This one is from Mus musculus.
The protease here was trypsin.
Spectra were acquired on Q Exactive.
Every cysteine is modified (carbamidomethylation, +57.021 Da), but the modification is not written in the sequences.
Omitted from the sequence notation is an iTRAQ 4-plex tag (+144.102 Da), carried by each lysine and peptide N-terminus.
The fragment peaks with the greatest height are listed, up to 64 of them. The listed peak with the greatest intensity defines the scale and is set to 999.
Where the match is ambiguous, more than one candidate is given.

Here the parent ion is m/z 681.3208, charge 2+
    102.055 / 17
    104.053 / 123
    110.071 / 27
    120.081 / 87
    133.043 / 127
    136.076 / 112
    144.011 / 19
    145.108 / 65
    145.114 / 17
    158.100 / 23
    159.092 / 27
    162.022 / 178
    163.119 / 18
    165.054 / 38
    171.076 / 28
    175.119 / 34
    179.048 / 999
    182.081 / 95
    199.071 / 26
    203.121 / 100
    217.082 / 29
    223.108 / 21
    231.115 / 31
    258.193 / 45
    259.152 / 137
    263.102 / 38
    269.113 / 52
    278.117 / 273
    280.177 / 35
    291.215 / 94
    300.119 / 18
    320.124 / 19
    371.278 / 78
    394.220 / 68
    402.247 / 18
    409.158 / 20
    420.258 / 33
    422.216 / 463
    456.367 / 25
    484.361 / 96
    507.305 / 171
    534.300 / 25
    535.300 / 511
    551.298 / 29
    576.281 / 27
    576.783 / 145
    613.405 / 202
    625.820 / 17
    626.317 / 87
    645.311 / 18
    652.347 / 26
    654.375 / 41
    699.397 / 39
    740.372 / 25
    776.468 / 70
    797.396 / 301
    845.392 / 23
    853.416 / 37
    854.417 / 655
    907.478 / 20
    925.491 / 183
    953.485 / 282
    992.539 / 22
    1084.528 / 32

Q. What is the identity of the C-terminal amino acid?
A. C = cysteine.

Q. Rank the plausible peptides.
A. {"NYIFDGVMVC": "confident"}

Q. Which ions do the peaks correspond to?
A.
imm M: 104.053
imm F: 120.081
imm C(cam): 133.043
imm Y: 136.076
cleaved tag: 145.108
y_1: 179.048
internal VM-CO: 203.121
internal VM: 231.115
b_1: 259.152
internal FD: 263.102
y_2: 278.117
internal FDG: 320.124
a_2: 394.220
y_3: 409.158
b_2: 422.216
a_3: 507.305
b_3: 535.300
b_5: 797.396
b_6: 854.417
a_7: 925.491
b_7: 953.485
b_8: 1084.528

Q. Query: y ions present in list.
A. y1, y2 and y3.

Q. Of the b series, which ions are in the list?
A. b1, b2, b3, b5, b6, b7 and b8.